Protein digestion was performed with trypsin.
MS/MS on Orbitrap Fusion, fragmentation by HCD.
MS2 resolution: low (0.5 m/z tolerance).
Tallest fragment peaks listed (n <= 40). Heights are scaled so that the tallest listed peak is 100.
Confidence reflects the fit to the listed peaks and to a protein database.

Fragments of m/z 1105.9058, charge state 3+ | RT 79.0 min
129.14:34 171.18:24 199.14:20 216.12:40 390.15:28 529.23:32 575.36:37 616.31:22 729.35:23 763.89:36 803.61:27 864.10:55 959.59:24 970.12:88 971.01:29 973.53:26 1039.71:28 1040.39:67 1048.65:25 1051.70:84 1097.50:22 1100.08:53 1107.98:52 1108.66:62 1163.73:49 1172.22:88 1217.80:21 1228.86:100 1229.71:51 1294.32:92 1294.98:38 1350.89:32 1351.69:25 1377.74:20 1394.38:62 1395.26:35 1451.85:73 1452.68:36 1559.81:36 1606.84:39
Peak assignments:
y(5)	575.36
y(7)	803.61
y(13)^2+	763.89
y(15)^2+	864.10
y(17)^2+	970.12
y(18)^2+	1051.70
y(19)^2+	1107.98
y(20)^2+	1172.22
y(21)^2+	1228.86
y(22)^2+	1294.32
y(23)^2+	1350.89
y(24)^2+	1394.38
y(25)^2+	1451.85
b(2)	199.14
b(5)	529.23
b(6)	616.31
b(7)	729.35
b(9)	973.53
b(12)	1377.74
a(2)	171.18
prec-H2O^3+	1100.08
Assignment: VVSKDSLMLQLYPDAELRESHTIDVLMGR (99%)
Modifications: none | Chemical formula: C144H239N39O46S2 | Precursor error: -1.4 ppm | Bond coverage: 14 of 28 | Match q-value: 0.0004 | Measured neutral mass: 3314.696 Da